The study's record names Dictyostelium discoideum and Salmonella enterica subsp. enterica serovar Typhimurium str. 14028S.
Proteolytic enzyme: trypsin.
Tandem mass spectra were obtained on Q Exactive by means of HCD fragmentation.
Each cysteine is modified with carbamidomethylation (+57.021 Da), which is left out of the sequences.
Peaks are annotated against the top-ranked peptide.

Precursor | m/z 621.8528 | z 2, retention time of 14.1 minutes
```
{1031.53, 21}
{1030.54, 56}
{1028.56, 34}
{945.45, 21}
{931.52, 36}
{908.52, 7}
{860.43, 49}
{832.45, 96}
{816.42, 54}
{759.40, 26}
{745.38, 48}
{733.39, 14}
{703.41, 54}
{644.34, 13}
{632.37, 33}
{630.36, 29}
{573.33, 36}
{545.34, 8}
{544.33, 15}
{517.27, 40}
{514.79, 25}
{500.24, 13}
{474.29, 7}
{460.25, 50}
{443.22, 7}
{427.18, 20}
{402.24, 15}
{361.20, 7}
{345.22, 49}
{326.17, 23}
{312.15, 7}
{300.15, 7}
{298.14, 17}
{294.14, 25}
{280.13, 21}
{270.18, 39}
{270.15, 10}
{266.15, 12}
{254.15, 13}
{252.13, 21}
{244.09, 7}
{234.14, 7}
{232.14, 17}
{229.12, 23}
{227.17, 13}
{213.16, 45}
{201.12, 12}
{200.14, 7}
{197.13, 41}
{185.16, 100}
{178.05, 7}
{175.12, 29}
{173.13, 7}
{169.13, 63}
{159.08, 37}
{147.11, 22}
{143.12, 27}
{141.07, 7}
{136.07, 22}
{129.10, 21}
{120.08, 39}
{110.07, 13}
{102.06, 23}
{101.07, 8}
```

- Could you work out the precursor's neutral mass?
  Subtract 1.00728 from the m/z and multiply the result by 2: 1241.691 Da.

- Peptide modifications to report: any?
  Negative.

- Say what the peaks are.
  imm(E) at 102.06; y1-H2O at 129.10; y1 at 147.11; a2 at 185.16; b2 at 213.16; b3 at 270.18; y3 at 361.20; y4 at 474.29; y8 at 860.43; y10 at 1030.54

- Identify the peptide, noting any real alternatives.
  LVGIGAEELVDK
Conf.: 98%
Lower-ranked matches: none

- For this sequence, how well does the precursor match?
  The computed m/z is 621.8506; the error is therefore +3.5 ppm.

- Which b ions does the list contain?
  b2 and b3.